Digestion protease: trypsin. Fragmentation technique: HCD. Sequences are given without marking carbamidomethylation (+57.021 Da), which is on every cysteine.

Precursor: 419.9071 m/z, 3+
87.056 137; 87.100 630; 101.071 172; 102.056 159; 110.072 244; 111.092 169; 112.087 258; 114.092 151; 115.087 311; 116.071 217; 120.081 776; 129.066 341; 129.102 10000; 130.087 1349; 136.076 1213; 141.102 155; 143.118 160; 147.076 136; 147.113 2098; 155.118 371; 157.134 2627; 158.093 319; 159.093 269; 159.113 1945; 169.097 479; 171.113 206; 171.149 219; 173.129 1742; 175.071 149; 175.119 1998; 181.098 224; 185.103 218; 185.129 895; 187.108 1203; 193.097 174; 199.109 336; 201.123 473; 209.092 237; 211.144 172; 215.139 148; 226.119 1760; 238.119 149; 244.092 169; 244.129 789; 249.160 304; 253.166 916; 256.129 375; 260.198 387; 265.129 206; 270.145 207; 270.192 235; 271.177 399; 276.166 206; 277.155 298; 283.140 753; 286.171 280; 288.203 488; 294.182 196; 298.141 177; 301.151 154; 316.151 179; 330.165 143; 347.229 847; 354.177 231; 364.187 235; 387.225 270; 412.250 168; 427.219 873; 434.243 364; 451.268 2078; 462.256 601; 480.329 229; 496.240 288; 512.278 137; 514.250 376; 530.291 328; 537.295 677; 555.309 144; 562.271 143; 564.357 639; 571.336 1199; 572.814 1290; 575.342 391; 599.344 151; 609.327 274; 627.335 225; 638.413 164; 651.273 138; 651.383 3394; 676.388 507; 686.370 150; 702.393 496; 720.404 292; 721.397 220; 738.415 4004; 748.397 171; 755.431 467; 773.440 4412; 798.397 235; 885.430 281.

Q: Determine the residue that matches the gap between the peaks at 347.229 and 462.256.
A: Gap of 115.027 observed, consistent with residue mass 115.027 for aspartate (D).

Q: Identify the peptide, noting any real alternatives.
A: LAGDKPTLDSLK (confidence 0.99)

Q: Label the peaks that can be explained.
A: 129.102 = y_1-H2O, 130.087 = y_1-NH3, 147.113 = y_1, 157.134 = a_2, 185.129 = b_2, 244.092 = int AGD, 260.198 = y_2, 298.141 = int LDS-H2O, 301.151 = int GDK, 316.151 = int LDS, 330.165 = int TLD, 347.229 = y_3, 387.225 = y_7^2+, 427.219 = int PTLD, 451.268 = y_8^2+, 462.256 = y_4, 514.250 = int PTLDS, 537.295 = y_10^2+, 572.814 = y_11^2+, 575.342 = y_5, 627.335 = int PTLDSL, 676.388 = y_6, 755.431 = y_7-H2O, 773.440 = y_7

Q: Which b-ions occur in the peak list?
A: b2.

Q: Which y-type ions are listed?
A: y1, y2, y3, y4, y5, y6, y7, y8, y10 and y11.